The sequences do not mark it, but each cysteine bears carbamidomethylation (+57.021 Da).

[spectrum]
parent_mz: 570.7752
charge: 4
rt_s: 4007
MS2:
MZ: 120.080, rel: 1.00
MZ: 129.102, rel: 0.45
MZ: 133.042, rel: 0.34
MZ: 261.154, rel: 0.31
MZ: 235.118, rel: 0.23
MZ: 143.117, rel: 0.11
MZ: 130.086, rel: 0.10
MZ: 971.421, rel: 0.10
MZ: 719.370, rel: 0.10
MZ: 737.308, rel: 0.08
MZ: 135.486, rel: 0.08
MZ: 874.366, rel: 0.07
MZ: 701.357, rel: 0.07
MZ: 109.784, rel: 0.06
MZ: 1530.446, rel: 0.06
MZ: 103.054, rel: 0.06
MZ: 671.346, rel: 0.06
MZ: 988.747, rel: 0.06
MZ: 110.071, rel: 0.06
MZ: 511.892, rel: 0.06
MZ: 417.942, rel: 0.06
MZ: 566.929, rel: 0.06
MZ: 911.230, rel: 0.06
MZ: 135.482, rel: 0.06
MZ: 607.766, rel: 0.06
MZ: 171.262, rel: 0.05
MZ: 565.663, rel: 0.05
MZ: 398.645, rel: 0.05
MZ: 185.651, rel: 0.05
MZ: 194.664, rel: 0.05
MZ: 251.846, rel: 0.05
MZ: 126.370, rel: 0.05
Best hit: KFIQDSIFGLCPHMTEDNK, probable
Modifications: only the fixed ones
Elemental formula: C100H154N26O31S2
Calculated monoisotopic mass: 2279.0715 Da
Share of listed intensity explained: 71%
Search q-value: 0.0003
Precursor neutral mass: 2279.072 Da
Marked peaks: 261.154 -> y2, 737.308 -> y6, 874.366 -> y7, 971.421 -> y8, 719.370 -> b6, 129.102 -> y1-H2O, 130.086 -> y1-NH3, 701.357 -> b6-H2O, 235.118 -> int PH, 110.071 -> H immonium, 120.080 -> F immonium, 133.042 -> C(cam) immonium

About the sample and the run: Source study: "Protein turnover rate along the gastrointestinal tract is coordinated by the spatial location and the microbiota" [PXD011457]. Source species: Mus musculus. Sample conditions: fraction: SAX fraction pH 3. Proteolysis was carried out with trypsin. Fragmented by HCD.